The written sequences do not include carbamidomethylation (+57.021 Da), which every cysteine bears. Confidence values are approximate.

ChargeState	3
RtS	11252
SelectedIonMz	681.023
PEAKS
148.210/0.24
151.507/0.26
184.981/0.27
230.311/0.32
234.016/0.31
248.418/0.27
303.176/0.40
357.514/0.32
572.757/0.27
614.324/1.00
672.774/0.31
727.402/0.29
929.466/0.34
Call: DGSILNVAAASISDLPVDQR
Probability: 0.60
Observed mass: 2040.047 Da
Annotation:
ion	m/z
y2	303.176
y5	614.324
y6	727.402
y8	929.466

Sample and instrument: Sampled organism(s): Rattus norvegicus. Experimental condition: strain: Wistar; material: cerebrospinal fluid extracellular vesicles; extract: size-exclusion EV isolation, RIPA lysis, tryptic digest. The peptides come from proteins digested with trypsin. Measured on Q Exactive HF-X.